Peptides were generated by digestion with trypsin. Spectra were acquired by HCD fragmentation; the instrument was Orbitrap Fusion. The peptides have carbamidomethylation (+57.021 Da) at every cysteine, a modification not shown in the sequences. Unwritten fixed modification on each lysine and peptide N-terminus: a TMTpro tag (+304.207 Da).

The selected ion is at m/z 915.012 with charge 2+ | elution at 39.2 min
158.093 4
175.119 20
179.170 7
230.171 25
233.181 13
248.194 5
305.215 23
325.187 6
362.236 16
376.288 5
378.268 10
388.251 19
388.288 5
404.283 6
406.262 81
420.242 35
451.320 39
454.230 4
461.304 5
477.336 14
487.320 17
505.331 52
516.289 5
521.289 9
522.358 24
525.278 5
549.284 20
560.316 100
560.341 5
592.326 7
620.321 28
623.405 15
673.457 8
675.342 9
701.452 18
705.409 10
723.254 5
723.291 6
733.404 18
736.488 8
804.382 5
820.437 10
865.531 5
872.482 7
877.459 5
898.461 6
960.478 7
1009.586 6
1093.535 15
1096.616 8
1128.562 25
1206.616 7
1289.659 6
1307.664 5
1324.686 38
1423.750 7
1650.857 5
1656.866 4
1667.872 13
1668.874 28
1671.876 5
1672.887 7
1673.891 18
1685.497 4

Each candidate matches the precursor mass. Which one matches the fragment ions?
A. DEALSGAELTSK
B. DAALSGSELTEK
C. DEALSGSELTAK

C, that is, DEALSGSELTAK.

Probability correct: 99%
Fragment ions: 505.331 y2-NH3 | 451.320 y1 | 420.242 b1 | 620.321 b3 | 522.358 y2 | 305.215 whole tag | 549.284 b2 | 733.404 b4 | 623.405 y3 | 1093.535 b8 | 705.409 a4 | 820.437 b5 | 521.289 a2 | 1096.616 y8 | 736.488 y4 | 592.326 a3 | 1206.616 b9 | 1009.586 y7 | 1289.659 b10-H2O | 865.531 y5 | 1307.664 b10 | 877.459 b6